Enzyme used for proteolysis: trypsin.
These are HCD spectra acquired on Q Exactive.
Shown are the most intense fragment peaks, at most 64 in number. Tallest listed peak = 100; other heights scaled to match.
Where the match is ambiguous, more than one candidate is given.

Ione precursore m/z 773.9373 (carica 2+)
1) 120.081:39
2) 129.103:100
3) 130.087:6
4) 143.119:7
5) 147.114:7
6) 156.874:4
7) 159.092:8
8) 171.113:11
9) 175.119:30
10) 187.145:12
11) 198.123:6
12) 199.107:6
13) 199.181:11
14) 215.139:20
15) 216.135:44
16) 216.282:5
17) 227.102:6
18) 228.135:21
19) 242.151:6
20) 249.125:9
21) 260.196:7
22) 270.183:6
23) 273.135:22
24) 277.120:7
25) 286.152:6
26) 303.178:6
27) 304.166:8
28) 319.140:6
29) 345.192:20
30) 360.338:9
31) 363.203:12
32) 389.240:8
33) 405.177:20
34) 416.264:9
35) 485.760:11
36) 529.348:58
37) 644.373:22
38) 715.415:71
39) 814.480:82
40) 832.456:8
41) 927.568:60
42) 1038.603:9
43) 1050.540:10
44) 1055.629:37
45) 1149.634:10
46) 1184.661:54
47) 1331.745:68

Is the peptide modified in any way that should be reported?
No reportable modification.

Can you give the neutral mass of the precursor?
First m/z − 1.00728, then × 2: 1545.860 Da.

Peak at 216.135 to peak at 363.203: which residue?
With a residue mass of 147.068, phenylalanine (F) matches the gap of 147.068.

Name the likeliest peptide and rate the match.
- SKFEQLVADLIQR | 99%

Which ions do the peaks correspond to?
175.119 (y1) | 303.178 (y2) | 416.264 (y3) | 529.348 (y4) | 644.373 (y5) | 715.415 (y6) | 814.480 (y7) | 927.568 (y8) | 1055.629 (y9) | 1184.661 (y10) | 1331.745 (y11) | 216.135 (b2) | 363.203 (b3) | 832.456 (b7) | 286.152 (y2-NH3) | 1038.603 (y9-NH3) | 198.123 (b2-H2O) | 199.107 (b2-NH3) | 345.192 (b3-H2O) | 143.119 (int VA-CO) | 171.113 (int VA) | 242.151 (int QL) | 249.125 (int FE-CO) | 277.120 (int FE) | 405.177 (int FEQ) | 120.081 (immonium F)

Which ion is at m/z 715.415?
Ion: y6. m/z: 715.415. Corresponds to the last 6 residues (ADLIQR), charge 1+.

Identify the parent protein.
Heat shock 70 kDa protein, mitochondrial (mhsp70, Q8I0H7), residues 326 to 338.

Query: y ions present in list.
y1, y2, y3, y4, y5, y6, y7, y8, y9, y10 and y11.